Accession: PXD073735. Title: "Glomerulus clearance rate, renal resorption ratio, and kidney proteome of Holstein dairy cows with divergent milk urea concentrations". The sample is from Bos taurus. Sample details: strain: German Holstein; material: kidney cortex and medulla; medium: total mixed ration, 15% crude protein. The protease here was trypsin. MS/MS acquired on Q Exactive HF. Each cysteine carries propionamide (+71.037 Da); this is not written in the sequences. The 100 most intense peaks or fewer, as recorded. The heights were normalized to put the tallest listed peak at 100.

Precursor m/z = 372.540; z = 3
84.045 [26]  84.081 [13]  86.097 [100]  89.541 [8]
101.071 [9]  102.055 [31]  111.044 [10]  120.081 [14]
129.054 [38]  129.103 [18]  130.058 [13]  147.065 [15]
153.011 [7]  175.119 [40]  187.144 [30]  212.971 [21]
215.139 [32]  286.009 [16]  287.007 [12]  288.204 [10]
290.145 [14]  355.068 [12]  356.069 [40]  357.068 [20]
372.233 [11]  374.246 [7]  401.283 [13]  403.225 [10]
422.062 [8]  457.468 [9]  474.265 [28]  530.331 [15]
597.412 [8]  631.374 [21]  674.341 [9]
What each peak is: 175.119 is y(1), 290.145 is y(2), 403.225 is y(3), 474.265 is y(4), 674.341 is y(6), 215.139 is b(2), 187.144 is a(2), 84.045 is E-18 immonium, 86.097 is L/I immonium, 101.071 is Q immonium, 102.055 is E immonium
Possible sequences:
1) TLVQAEALDR (99%)
Modifications: none
Theoretical neutral mass: 1114.5982 Da
Explained intensity: 48%
Bonds covered: 6 of 9
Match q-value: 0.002
Protein match: Adenylate kinase 4, mitochondrial (AK4, Q0VCP1)
Measured neutral mass: 1114.598 Da
Order taken from the database: T1-L2, V3-Q4, A5-E6